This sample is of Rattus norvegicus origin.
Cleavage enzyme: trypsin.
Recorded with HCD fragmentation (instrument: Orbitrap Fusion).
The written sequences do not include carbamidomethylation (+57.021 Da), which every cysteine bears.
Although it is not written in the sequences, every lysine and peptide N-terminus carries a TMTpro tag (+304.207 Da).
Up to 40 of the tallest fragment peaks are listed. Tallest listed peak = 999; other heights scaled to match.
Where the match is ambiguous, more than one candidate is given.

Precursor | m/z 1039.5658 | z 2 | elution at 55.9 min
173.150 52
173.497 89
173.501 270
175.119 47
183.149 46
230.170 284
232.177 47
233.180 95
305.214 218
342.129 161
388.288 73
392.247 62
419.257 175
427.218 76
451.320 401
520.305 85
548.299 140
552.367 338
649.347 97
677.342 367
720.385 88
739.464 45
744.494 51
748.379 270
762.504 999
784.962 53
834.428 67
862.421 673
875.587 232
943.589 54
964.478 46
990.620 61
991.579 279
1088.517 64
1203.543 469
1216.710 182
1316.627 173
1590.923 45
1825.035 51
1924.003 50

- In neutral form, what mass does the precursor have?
  The expression (m/z − 1.00728) × 2 evaluates to 2077.117 Da.

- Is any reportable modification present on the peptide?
  No, none.

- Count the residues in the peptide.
  The peptide is 13 residues long.

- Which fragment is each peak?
  451.320 [y_1 +K], 552.367 [y_2 +T], 762.504 [y_4 +PL], 875.587 [y_5 +I], 990.620 [y_6 +D], 1216.710 [y_8 +PE], 419.257 [b_1 +N], 548.299 [b_2 +E], 677.342 [b_3 +E], 748.379 [b_4 +A], 862.421 [b_5 +N], 1088.517 [b_7 +PE], 1203.543 [b_8 +D], 1316.627 [b_9 +I], 744.494 [y_4-H2O], 520.305 [a_2], 649.347 [a_3], 720.385 [a_4], 834.428 [a_5], 342.129 [internal-PED], 305.214 [cleaved tag]

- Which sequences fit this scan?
  NEEANPEDIPLTK - very high, 99%